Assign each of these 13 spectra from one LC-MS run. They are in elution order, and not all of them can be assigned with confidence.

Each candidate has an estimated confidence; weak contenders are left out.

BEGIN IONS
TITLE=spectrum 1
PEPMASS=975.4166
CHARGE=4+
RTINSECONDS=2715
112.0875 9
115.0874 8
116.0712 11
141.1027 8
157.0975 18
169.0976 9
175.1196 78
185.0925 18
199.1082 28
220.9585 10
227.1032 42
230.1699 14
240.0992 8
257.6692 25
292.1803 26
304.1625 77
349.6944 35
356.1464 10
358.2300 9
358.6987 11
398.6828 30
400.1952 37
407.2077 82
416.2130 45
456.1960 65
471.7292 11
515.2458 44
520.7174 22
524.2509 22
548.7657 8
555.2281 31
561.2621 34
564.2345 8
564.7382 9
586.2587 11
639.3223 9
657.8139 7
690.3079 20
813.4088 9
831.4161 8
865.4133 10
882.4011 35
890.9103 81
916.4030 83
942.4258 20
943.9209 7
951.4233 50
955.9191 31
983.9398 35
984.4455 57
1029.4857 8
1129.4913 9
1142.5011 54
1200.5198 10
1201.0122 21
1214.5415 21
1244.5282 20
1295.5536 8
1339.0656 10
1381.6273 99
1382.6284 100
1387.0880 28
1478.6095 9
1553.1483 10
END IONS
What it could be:
  [+229.1629]-QRS[+79.9663]DDESPSTSSGSSDADQRDPAAPEPEEQEER (high, 99%)
Elemental formula: C147[13C]4H238N46[15N]O72P
Protein: Ubiquitin-conjugating enzyme E2 E3 (Ube2e3, P52483)
Measured neutral mass: 3897.637 Da
Peak identities: immonium R-NH3 = 112.0875, PA-CO internal = 141.1027, SP-CO internal = 157.0975, PA internal = 169.0976, y1+ = 175.1196, SP internal = 185.0925, PE-CO internal = 199.1082, PE internal = 227.1032, cleaved tag = 230.1699, b2++ = 257.6692, b3-H3PO4++ = 292.1803, y2+ = 304.1625, b4-H3PO4++ = 349.6944, EPE internal = 356.1464, b1+ = 358.2300, b4++ = 398.6828, DQR internal = 400.1952, b5-H3PO4++ = 407.2077, b5++ = 456.1960, b6-H3PO4++ = 471.7292, b7-H3PO4++ = 515.2458, b6++ = 520.7174, b7-H2O++ = 555.2281, y4+ = 561.2621, b7++ = 564.2345, b7++ M+1 = 564.7382, b10-H3PO4++ = 657.8139, y5+ = 690.3079, b5-H3PO4+ = 813.4088, y15-NH3++ = 882.4011, y15++ = 890.9103, y7+ = 916.4030, y17++ = 983.9398, y17++ M+1 = 984.4455, b7-H3PO4+ = 1029.4857, y9+ = 1142.5011, y22++ = 1200.5198, y22++ M+1 = 1201.0122, y12+ = 1381.6273, y12+ M+1 = 1382.6284

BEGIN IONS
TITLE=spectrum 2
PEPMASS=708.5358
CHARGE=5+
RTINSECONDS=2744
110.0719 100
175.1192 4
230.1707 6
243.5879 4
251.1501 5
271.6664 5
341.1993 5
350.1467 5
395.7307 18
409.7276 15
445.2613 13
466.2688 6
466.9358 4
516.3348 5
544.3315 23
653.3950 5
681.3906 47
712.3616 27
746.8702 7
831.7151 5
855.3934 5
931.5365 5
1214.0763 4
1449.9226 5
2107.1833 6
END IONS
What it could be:
  [+229.1629]-SQVHHLPDHVNGHC[+57.0215]TS[+79.9663]PTSQSC[+57.0215]SSGK[+229.1629]R (fairly high, 85%)
Elemental formula: C136[13C]8H231N46[15N]2O50PS2
Protein: Stxbp5l protein (Stxbp5l, B7ZN50)
Measured neutral mass: 3537.643 Da
Peak identities: immonium H = 110.0719, y1+ = 175.1192, cleaved tag = 230.1707, HL internal = 251.1501, b4++ = 341.1993, PDH internal = 350.1467, b5++ = 409.7276, b2+ = 445.2613, b6++ = 466.2688, a3+ = 516.3348, b3+ = 544.3315, a4+ = 653.3950, b4+ = 681.3906, y11++ = 712.3616, y12-H3PO4++ = 746.8702, b6+ = 931.5365

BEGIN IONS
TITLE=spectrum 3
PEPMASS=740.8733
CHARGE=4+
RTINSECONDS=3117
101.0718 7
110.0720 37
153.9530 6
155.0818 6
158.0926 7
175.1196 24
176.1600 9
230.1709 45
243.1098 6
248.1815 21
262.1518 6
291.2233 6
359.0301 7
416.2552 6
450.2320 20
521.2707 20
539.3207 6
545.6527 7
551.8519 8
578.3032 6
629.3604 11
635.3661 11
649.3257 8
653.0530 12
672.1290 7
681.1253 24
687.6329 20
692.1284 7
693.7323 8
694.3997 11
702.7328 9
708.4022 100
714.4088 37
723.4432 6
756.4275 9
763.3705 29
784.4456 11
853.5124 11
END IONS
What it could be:
  [+229.1629]-K[+229.1629]EDSK[+229.1629]TS[+79.9663]TSVTS[+79.9663]VNQASTSR (very low, 10%)
  [+229.1629]-K[+229.1629]EDS[+79.9663]K[+229.1629]TSTSVTS[+79.9663]VNQASTSR (very low, 5%)
  [+229.1629]-K[+229.1629]EDSK[+229.1629]TSTS[+79.9663]VTS[+79.9663]VNQASTSR (very low, 5%)
  [+229.1629]-K[+229.1629]EDSK[+229.1629]TSTSVT[+79.9663]S[+79.9663]VNQASTSR (very low, 5%)
The doubt is over which residue is modified.
Measured neutral mass: 2959.464 Da
Peak identities for the leading candidate: immonium Q = 101.0718, y1-NH3+ = 158.0926, y1+ = 175.1196, cleaved tag = 230.1709, y2+ = 262.1518, b3++ = 416.2552, y4+ = 450.2320, y5+ = 521.2707, y6+ = 649.3257, y7+ = 763.3705

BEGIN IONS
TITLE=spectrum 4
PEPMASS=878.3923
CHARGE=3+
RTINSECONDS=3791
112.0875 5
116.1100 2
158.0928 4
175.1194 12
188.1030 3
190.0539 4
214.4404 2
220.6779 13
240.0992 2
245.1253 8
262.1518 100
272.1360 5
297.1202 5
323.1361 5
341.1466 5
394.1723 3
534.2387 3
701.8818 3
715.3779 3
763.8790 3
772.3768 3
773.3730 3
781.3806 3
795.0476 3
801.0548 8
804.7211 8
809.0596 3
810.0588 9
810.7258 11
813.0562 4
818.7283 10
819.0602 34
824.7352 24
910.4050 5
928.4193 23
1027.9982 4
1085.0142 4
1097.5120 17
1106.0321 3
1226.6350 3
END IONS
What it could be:
  [+42.0106]-M[+15.9949]NTAPSRPS[+79.9663]PTRRDPYSFGDSR (very low, 35%)
  [+42.0106]-M[+15.9949]NTAPS[+79.9663]RPSPTRRDPYSFGDSR (very low, 10%)
  [+42.0106]-M[+15.9949]NTAPSRPSPT[+79.9663]RRDPYSFGDSR (very low, 10%)
The doubt is over which residue is modified.
Measured neutral mass: 2632.155 Da
Peak identities for the leading candidate: immonium R-NH3 = 112.0875, y1-NH3+ = 158.0928, y1+ = 175.1194, b1+ = 190.0539, b2-CH4SO+ = 240.0992, y2-NH3+ = 245.1253, y2+ = 262.1518, RD internal = 272.1360, b3-CH4SO+ = 341.1466, y8-H2O+ = 910.4050, y8+ = 928.4193

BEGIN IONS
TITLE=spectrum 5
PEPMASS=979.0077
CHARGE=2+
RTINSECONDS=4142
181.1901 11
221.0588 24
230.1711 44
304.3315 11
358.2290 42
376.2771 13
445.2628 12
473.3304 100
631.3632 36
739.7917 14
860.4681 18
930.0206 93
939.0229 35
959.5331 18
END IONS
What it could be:
  [+229.1629]-QSSVTQVTEQS[+79.9663]PK[+229.1629] (fairly high, 95%)
  [+229.1629]-QSSVTQVT[+79.9663]EQSPK[+229.1629] (very low, 5%)
The doubt is over which residue is modified.
Elemental formula: C74[13C]8H140N19[15N]2O31P
Measured neutral mass: 1956.001 Da
Peak identities for the leading candidate: cleaved tag = 230.1711, b1+ = 358.2290, y1+ = 376.2771, b2+ = 445.2628, y2+ = 473.3304, b4+ = 631.3632, b6+ = 860.4681, prec-H3PO4++ = 930.0206, b7+ = 959.5331

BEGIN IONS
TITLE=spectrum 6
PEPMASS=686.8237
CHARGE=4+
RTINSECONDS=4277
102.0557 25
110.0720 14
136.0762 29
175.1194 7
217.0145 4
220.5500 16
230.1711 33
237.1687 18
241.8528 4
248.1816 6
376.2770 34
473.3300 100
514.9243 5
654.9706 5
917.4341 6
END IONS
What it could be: no confident match
Measured neutral mass: 2743.266 Da

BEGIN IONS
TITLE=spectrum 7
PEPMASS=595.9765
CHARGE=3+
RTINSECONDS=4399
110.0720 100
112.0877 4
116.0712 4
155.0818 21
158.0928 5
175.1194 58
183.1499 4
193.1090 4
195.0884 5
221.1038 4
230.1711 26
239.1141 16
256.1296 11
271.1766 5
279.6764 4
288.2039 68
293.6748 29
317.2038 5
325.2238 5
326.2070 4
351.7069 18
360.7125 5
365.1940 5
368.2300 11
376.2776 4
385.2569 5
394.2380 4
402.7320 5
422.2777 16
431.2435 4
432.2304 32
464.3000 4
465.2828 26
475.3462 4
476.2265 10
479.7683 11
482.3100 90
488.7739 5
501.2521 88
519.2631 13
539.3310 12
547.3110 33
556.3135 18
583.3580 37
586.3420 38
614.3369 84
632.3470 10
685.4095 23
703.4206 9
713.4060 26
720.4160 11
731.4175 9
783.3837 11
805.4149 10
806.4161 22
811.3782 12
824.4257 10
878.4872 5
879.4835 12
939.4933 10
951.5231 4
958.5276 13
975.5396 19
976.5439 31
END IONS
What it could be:
  [+229.1629]-SDS[+79.9663]LVPGTHTPPIR (high, 99%)
Elemental formula: C72[13C]4H126N20[15N]O26P
Protein: Phosphatase and actin regulator 1 (Phactr1, Q2M3X8)
Measured neutral mass: 1784.908 Da
Peak identities: immonium H = 110.0720, immonium R-NH3 = 112.0877, PG internal = 155.0818, y1-NH3+ = 158.0928, y1+ = 175.1194, TH-H2O internal = 221.1038, cleaved tag = 230.1711, TH internal = 239.1141, PGT internal = 256.1296, y2-NH3+ = 271.1766, y2+ = 288.2039, b1+ = 317.2038, y6-H2O++ = 351.7069, y6++ = 360.7125, y3-NH3+ = 368.2300, y3+ = 385.2569, b2+ = 432.2304, y4-H2O+ = 464.3000, y4-NH3+ = 465.2828, y4+ = 482.3100, b3-H3PO4+ = 501.2521, y5+ = 583.3580, b4-H3PO4+ = 614.3369, b5-H3PO4+ = 713.4060, y6+ = 720.4160, a5+ = 783.3837, b5+ = 811.3782, y8+ = 878.4872, y9+ = 975.5396

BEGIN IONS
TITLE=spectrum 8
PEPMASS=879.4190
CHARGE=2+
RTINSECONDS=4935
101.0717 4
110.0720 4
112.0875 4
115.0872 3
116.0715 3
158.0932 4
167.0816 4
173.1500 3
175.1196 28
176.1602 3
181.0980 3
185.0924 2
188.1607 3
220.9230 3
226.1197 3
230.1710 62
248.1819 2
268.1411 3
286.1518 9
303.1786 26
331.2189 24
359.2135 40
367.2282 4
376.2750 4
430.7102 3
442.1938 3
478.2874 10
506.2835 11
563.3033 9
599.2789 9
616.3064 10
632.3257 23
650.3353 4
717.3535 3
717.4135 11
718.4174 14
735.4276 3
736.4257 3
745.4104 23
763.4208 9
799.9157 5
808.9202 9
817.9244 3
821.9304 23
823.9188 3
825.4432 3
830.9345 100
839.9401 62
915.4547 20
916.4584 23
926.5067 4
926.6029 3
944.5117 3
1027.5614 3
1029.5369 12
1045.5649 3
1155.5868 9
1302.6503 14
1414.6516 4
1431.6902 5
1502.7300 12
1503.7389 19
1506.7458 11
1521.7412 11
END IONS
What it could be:
  [+229.1629]-EFGSLPT[+79.9663]TPSEQR (medium, 80%)
  [+229.1629]-EFGS[+79.9663]LPTTPSEQR (very low, 10%)
  [+229.1629]-EFGSLPTT[+79.9663]PSEQR (very low, 5%)
The doubt is over which residue is modified.
Protein: Syntaxin-7 (Stx7, O70439)
Measured neutral mass: 1756.823 Da
Peak identities for the leading candidate: immonium Q = 101.0717, immonium R-NH3 = 112.0875, y1-NH3+ = 158.0932, y1+ = 175.1196, cleaved tag = 230.1710, y2-NH3+ = 286.1518, y2+ = 303.1786, a1+ = 331.2189, b1+ = 359.2135, PSEQ internal = 442.1938, a2+ = 478.2874, b2+ = 506.2835, b3+ = 563.3033, y5-NH3+ = 599.2789, y5+ = 616.3064, b4-H2O+ = 632.3257, b4+ = 650.3353, y6+ = 717.3535, a5+ = 735.4276, b5-H2O+ = 745.4104, b5+ = 763.4208

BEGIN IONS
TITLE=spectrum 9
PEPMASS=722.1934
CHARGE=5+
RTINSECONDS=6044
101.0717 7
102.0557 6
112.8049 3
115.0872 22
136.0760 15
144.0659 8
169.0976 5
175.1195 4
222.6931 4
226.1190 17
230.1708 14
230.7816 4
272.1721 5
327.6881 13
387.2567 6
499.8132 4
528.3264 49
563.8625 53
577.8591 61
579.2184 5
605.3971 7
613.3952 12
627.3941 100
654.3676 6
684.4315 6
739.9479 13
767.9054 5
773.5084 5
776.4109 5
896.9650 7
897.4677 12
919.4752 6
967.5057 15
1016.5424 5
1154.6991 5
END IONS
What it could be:
  [+229.1629]-K[+229.1629]WPQGVVPQPPPSTPATTEITTT[+79.9663]PERPR (low, 50%)
  [+229.1629]-K[+229.1629]WPQGVVPQPPPSTPATTEIT[+79.9663]TTPERPR (very low, 10%)
  [+229.1629]-K[+229.1629]WPQGVVPQPPPSTPATT[+79.9663]EITTTPERPR (very low, 10%)
  [+229.1629]-K[+229.1629]WPQGVVPQPPPSTPATTEITT[+79.9663]TPERPR (very low, 10%)
The doubt is over which residue is modified.
Measured neutral mass: 3605.931 Da
Peak identities for the leading candidate: immonium Q = 101.0717, immonium E = 102.0557, PA internal = 169.0976, y1+ = 175.1195, PQ internal = 226.1190, cleaved tag = 230.1708, y2+ = 272.1721, y5++ = 327.6881, b2++ = 387.2567, b4++ = 499.8132, b5++ = 528.3264, b6++ = 577.8591, b7++ = 627.3941, y5+ = 654.3676, b9++ = 739.9479, b2+ = 773.5084, y14-H3PO4++ = 776.4109, y18-H3PO4++ = 967.5057, b6+ = 1154.6991

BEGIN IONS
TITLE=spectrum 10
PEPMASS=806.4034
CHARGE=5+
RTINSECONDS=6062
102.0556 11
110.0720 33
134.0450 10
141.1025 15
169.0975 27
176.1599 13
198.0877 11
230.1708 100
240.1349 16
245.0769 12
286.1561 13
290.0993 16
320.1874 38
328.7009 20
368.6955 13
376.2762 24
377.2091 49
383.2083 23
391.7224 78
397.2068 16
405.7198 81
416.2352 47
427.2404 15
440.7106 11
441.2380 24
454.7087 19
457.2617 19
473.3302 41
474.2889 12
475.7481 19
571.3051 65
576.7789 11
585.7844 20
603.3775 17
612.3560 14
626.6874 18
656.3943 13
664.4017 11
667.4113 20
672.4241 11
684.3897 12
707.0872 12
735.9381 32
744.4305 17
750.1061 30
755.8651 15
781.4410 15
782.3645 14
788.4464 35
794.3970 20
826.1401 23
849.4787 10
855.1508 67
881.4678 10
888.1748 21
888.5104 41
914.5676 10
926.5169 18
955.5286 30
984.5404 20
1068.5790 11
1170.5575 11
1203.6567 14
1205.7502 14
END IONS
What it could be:
  [+229.1629]-TGS[+79.9663]NIS[+79.9663]GASSDVSLDEQYK[+229.1629]HQLEETK[+229.1629]K[+229.1629] (low, 55%)
  [+229.1629]-TGS[+79.9663]NISGAS[+79.9663]SDVSLDEQYK[+229.1629]HQLEETK[+229.1629]K[+229.1629] (very low, 10%)
  [+229.1629]-T[+79.9663]GSNIS[+79.9663]GASSDVSLDEQYK[+229.1629]HQLEETK[+229.1629]K[+229.1629] (very low, 10%)
  [+229.1629]-TGS[+79.9663]NISGASS[+79.9663]DVSLDEQYK[+229.1629]HQLEETK[+229.1629]K[+229.1629] (very low, 5%)
The doubt is over which residue is modified.
Measured neutral mass: 4026.981 Da
Peak identities for the leading candidate: immonium E = 102.0556, immonium H = 110.0720, cleaved tag = 230.1708, SSD internal = 290.0993, y1+ = 376.2762, b3-H3PO4+ = 457.2617, b4-H3PO4+ = 571.3051, y6++ = 603.3775, y10+++ = 664.4017, y7++ = 667.4113, b5-H3PO4+ = 684.3897, y11+++ = 707.0872, y8++ = 735.9381, y12+++ = 750.1061, b5+ = 782.3645, y13+++ = 788.4464, y14+++ = 826.1401, y15+++ = 855.1508, y16+++ = 888.1748, y16+++ M+1 = 888.5104, y9++ = 914.5676, y17+++ = 926.5169, y18+++ = 955.5286, y19+++ = 984.5404, y6+ = 1205.7502

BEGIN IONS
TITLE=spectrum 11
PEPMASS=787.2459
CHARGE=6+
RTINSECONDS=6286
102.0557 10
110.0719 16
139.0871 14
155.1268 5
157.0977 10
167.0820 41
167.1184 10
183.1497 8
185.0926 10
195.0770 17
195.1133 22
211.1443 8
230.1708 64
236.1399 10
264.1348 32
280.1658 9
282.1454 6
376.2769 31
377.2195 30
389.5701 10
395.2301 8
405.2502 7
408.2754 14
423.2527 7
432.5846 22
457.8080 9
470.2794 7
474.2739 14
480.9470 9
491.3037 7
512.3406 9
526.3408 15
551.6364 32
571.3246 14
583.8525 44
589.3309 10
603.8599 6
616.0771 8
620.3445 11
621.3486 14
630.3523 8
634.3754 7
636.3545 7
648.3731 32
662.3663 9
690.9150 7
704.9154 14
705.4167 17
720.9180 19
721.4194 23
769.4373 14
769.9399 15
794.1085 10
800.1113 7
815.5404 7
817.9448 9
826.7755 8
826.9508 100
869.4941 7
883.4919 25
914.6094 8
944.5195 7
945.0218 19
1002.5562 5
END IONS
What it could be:
  [+229.1629]-VK[+229.1629]EVHDELEDLPS[+79.9663]PPPPLS[+79.9663]PPPTTSPHK[+229.1629]QTEDK[+229.1629] (very low, 30%)
  [+229.1629]-VK[+229.1629]EVHDELEDLPS[+79.9663]PPPPLSPPPTTS[+79.9663]PHK[+229.1629]QTEDK[+229.1629] (very low, 20%)
  [+229.1629]-VK[+229.1629]EVHDELEDLPSPPPPLS[+79.9663]PPPTTS[+79.9663]PHK[+229.1629]QTEDK[+229.1629] (very low, 15%)
The doubt is over which residue is modified.
Measured neutral mass: 4717.432 Da
Peak identities for the leading candidate: immonium E = 102.0557, immonium H = 110.0719, SP-CO internal = 157.0977, SP-H2O internal = 167.0820, PP-CO internal = 167.1184, LP-CO internal = 183.1497, SP internal = 185.0926, PP internal = 195.1133, LP internal = 211.1443, cleaved tag = 230.1708, y1+ = 376.2769, b6+++ = 389.5701, PPPL internal = 405.2502, b3++ = 408.2754, b7+++ = 432.5846, b4++ = 457.8080, b8+++ = 470.2794, y2-NH3+ = 474.2739, y8+++ = 480.9470, y2+ = 491.3037, b5++ = 526.3408, b10+++ = 551.6364, b6++ = 583.8525, b11+++ = 589.3309, y6++ = 603.8599, y3+ = 620.3445, b7++ = 648.3731, b8++ = 704.9154, b8++ M+1 = 705.4167, y8++ = 720.9180, y8++ M+1 = 721.4194, b9++ = 769.4373, b9++ M+1 = 769.9399, b3+ = 815.5404, b10-H2O++ = 817.9448, b10++ = 826.9508, b11++ = 883.4919, b4+ = 914.6094

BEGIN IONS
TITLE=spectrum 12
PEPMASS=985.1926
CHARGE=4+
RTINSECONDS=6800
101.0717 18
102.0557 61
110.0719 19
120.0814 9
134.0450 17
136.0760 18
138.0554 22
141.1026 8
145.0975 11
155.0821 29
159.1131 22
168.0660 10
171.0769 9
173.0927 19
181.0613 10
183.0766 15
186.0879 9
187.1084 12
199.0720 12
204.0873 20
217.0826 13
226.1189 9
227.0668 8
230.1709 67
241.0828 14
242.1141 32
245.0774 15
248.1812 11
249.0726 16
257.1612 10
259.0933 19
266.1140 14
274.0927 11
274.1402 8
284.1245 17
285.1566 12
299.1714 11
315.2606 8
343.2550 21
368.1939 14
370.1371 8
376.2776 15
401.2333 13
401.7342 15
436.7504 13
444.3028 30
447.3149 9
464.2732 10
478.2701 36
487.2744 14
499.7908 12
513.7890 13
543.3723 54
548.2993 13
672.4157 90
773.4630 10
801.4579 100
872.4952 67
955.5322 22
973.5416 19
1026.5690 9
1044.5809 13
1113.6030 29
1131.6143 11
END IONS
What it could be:
  [+229.1629]-QHRM[+15.9949]S[+79.9663]QEQWQQQQEEEDERETAALLEEAR (low, 55%)
Measured neutral mass: 3936.741 Da
Peak identities: immonium Q = 101.0717, immonium E = 102.0557, immonium H = 110.0719, cleaved tag = 230.1709, y7++ = 401.2333, y8++ = 436.7504, b2-NH3+ = 478.2701, y9++ = 487.2744, y7+ = 801.4579, y8+ = 872.4952, y9-H2O+ = 955.5322, y9+ = 973.5416

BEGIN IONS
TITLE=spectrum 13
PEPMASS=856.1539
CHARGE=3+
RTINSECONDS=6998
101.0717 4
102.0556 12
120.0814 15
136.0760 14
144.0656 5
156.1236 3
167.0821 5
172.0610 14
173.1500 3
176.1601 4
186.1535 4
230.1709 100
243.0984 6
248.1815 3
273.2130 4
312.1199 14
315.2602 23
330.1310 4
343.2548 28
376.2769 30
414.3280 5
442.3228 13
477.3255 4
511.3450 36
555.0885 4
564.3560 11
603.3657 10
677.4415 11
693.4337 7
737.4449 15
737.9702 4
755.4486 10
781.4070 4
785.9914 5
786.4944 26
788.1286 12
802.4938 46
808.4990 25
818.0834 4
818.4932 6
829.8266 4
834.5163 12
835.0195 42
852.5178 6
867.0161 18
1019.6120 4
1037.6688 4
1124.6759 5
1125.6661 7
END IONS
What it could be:
  [+229.1629]-LVS[+79.9663]PEPPPK[+229.1629]GFLVM[+15.9949]GSK[+229.1629] (medium, 70%)
  [+229.1629]-LVSPEPPPK[+229.1629]GFLVM[+15.9949]GS[+79.9663]K[+229.1629] (very low, 15%)
The doubt is over which residue is modified.
Protein: Band 4.1-like protein 1 (Epb41l1, Q9Z2H5)
Measured neutral mass: 2565.440 Da
Peak identities for the leading candidate: immonium E = 102.0556, immonium F = 120.0814, cleaved tag = 230.1709, a1+ = 315.2602, b1+ = 343.2548, y1+ = 376.2769, a2+ = 414.3280, b2+ = 442.3228, b3-H3PO4+ = 511.3450, y4-CH4SO+ = 603.3657, b9-H3PO4++ = 693.4337, b5-H3PO4+ = 737.4449, y8-CH4SO+ = 1019.6120

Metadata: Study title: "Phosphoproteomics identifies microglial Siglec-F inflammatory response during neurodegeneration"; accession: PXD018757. Organism of origin: Mus musculus. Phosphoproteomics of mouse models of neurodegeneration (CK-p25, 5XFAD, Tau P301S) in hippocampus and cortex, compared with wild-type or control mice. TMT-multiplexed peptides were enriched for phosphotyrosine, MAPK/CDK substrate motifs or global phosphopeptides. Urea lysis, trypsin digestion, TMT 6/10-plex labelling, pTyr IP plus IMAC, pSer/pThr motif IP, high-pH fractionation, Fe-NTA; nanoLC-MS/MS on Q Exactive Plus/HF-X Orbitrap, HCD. Recorded for this sample: method: TMT labelled, phosphopeptide enrichment, LC-MS/MS. The peptides result from digestion with trypsin. These are HCD spectra.